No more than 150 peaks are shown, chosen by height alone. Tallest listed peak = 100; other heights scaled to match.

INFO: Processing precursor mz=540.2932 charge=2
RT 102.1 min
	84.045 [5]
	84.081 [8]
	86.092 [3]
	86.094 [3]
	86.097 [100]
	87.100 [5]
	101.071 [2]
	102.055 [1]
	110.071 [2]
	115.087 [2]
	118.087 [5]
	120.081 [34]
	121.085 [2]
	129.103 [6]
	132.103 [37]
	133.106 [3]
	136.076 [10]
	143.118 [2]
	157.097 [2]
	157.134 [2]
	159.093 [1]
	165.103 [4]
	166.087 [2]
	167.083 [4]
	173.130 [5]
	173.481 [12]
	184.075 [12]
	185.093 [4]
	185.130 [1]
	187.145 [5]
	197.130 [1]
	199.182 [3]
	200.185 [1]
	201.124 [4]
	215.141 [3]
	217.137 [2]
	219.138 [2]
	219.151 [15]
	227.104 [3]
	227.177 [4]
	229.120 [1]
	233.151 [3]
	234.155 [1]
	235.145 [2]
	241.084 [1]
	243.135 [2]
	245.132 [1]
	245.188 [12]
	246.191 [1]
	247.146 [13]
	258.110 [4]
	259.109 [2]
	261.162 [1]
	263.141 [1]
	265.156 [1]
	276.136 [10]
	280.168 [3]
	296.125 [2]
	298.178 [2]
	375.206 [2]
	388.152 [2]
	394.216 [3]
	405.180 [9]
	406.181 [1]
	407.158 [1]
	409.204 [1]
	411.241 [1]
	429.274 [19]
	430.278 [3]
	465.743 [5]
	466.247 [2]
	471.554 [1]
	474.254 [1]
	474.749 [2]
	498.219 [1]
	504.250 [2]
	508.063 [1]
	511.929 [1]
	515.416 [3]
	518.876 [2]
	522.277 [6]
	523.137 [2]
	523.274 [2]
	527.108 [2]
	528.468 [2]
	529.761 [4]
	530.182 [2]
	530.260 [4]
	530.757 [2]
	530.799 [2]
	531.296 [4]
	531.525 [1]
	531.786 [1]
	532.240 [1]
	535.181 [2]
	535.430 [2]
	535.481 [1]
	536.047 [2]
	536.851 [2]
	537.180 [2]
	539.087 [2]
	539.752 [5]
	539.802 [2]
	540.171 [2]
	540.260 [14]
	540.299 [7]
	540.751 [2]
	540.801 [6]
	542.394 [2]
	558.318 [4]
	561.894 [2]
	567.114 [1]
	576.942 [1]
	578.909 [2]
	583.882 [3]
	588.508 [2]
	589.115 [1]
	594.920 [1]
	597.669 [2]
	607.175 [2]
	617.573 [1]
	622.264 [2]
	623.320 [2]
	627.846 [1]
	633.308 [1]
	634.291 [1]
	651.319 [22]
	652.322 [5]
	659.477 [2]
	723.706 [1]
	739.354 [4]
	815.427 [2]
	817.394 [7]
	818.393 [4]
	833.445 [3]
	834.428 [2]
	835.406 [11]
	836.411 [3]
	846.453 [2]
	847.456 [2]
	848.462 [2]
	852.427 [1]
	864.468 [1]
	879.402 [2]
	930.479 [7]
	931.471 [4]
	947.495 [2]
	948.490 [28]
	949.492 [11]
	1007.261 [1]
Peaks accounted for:
mz,ion
132.103,y1
245.188,y2
429.274,y4
558.318,y5
833.445,y7
247.146,b2
394.216,b3
522.277,b4
651.319,b5
835.406,b7
948.490,b8
227.177,y2-18
633.308,b5-18
634.291,b5-17
817.394,b7-18
930.479,b8-18
931.471,b8-17
219.151,a2
623.320,a5
531.296,parent-18^2
531.786,parent-17^2
540.299,parent^2
157.097,int. PS-28
167.083,int. PS-18
173.130,int. SL-28
185.093,int. PS
201.124,int. SL
227.104,int. EP
258.110,int. QE
276.136,int. FQ
280.168,int. PSL-18
298.178,int. PSL
375.206,int. VFQ
405.180,int. FQE
504.250,int. VFQE
84.045,imm(E-18)
86.097,imm(L/I)
101.071,imm(Q)
102.055,imm(E)
120.081,imm(F)
87.100,imm(L/I) 13C
121.085,imm(F) 13C
133.106,y1 13C
246.191,y2 13C
406.181,int. FQE 13C
430.278,y4 13C
540.801,parent^2 13C
652.322,b5 13C
818.393,b7-18 13C
836.411,b7 13C
949.492,b8 13C
Possible identities:
1. FVFQEPSLL - 0.99
Modified residues: none; Chemical formula: C53H78N10O14; Calculated monoisotopic mass: 1078.5699 Da; Mass error: +1.8 ppm; Intensity explained: 65%; Bond coverage: 6 of 8; From protein: E3 ubiquitin-protein ligase HUWE1 (HUWE1, Q7Z6Z7); Taxon: Homo sapiens; Measured neutral mass: 1078.572 Da; Order taken from the database: F1-V2, P6-S7

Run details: Sample species: Homo sapiens. Sample preparation did not include digestion with a protease. How were the spectra acquired? On Orbitrap Fusion, using HCD.